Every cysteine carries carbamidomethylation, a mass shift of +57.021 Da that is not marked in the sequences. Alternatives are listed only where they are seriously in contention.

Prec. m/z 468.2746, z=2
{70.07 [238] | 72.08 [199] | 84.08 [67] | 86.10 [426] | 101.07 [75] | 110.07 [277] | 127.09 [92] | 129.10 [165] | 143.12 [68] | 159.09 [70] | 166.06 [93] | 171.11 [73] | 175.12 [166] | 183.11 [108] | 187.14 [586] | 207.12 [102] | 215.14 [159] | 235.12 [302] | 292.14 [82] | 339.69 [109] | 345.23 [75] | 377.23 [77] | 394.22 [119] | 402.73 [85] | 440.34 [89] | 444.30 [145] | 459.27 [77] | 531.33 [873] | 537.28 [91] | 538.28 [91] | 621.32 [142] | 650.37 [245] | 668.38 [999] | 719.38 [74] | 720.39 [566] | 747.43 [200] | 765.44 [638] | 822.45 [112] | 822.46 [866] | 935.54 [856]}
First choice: IGPHSVIGR
Certainty: 0.99
Modified residues: none
Error: -0.2 ppm
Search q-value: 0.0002
Species: Verticillium dahliae
Precursor neutral mass: 934.535 Da
Order taken from the database: I7-G8
Fragment assignments:
{70.07 [238] (Imm-P) | 72.08 [199] (Imm-V) | 84.08 [67] (?) | 86.10 [426] (Imm-L/I) | 101.07 [75] (?) | 110.07 [277] (Imm-H) | 127.09 [92] (?) | 129.10 [165] (?) | 143.12 [68] (a2) | 159.09 [70] (?) | 166.06 [93] (?) | 171.11 [73] (b2) | 175.12 [166] (y1) | 183.11 [108] (?) | 187.14 [586] (?) | 207.12 [102] (int. PH-28) | 215.14 [159] (?) | 235.12 [302] (int. PH) | 292.14 [82] (int. GPH) | 339.69 [109] (?) | 345.23 [75] (y3) | 377.23 [77] (?) | 394.22 [119] (?) | 402.73 [85] (y8-18^2+) | 440.34 [89] (?) | 444.30 [145] (y4) | 459.27 [77] (p-18^2+) | 531.33 [873] (y5) | 537.28 [91] (?) | 538.28 [91] (?) | 621.32 [142] (?) | 650.37 [245] (y6-18) | 668.38 [999] (y6) | 719.38 [74] (?) | 720.39 [566] (?) | 747.43 [200] (y7-18) | 765.44 [638] (y7) | 822.45 [112] (?) | 822.46 [866] (y8) | 935.54 [856] (p)}

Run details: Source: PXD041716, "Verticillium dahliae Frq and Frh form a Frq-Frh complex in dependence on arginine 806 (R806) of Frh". The material is from Verticillium dahliae JR2. The study tests whether the clock proteins Frq and Frh of the plant pathogenic fungus Verticillium dahliae form a complex, and whether this depends on arginine 806 of Frh. GFP pull-downs from strains expressing Frh-GFP or Frh(R806H)-GFP were compared with a wild-type control carrying free GFP, in three biological replicates. Proteins were subjected to digestion with trypsin. Data were collected on Q Exactive HF. Multiply charged fragments may be listed at their singly charged m/z, since the data were charge-deconvoluted.